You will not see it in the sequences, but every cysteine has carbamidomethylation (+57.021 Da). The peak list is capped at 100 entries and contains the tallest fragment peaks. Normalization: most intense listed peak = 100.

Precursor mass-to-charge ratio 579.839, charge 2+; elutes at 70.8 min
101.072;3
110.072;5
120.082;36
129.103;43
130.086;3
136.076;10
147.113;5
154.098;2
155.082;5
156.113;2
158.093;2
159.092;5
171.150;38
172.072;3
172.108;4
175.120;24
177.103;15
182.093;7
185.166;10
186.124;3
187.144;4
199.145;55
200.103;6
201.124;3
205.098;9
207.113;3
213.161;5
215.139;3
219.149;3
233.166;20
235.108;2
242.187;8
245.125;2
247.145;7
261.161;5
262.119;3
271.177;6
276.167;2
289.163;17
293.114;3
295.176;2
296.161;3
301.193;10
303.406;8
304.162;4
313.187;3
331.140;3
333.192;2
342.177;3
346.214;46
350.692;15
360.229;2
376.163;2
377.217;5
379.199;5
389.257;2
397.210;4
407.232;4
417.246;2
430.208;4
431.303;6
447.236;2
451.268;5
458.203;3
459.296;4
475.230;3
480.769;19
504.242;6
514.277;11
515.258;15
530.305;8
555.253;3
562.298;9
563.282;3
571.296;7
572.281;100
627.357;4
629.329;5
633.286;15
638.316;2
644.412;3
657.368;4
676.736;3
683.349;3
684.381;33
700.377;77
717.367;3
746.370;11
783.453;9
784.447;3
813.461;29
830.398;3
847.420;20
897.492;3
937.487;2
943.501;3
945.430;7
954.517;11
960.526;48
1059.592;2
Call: VVFIKGPENR (confident, 99%)
PTMs: none
Molecular formula: C53H87N15O14
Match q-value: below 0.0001
Measured neutral mass: 1157.663 Da
Peak annotations: 175.120 y1, 289.163 y2, 515.258 y4, 572.281 y5, 700.377 y6, 350.692 y6++, 813.461 y7, 407.232 y7++, 960.526 y8, 480.769 y8++, 1059.592 y9, 530.305 y9++, 199.145 b2, 346.214 b3, 459.296 b4, 644.412 b6, 158.093 y1-NH3, 555.253 y5-NH3, 683.349 y6-NH3, 342.177 y6-NH3++, 943.501 y8-NH3, 171.150 a2, 431.303 a4, 155.082 int. GP, 186.124 int. KG, 219.149 int. VF-CO, 233.166 int. FI-CO, 242.187 int. IK, 247.145 int. VF, 261.161 int. FI, 360.229 int. VFI, 389.257 int. FIK, 120.082 Imm-F

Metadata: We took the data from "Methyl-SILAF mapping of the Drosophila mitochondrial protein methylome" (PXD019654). Species: Drosophila melanogaster. Digestion of the proteins employed trypsin. These are HCD spectra.